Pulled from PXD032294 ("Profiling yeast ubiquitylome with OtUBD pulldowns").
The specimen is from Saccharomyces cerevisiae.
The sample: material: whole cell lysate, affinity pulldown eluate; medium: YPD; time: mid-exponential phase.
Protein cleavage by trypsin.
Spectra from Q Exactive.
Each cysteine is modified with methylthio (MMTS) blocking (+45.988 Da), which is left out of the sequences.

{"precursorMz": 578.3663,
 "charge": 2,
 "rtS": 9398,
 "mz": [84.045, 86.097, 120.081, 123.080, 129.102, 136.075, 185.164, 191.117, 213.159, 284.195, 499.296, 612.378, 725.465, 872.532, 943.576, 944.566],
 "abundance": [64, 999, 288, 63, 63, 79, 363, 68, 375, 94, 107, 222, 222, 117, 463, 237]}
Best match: VLAFLLNLPR
Assignment confidence: 99%
Chemical formula: C56H94N14O12
Mass error: +0.4 ppm
Matched intensity: 85%
Protein's organism: Saccharomyces cerevisiae
Order not shown by the fragments: V1-L2, N7-R10
Matched peaks:
* 86.097 = Imm-L/I
* 120.081 = Imm-F
* 185.164 = a2
* 213.159 = b2
* 284.195 = b3
* 499.296 = y4
* 612.378 = y5
* 725.465 = y6
* 872.532 = y7
* 943.576 = y8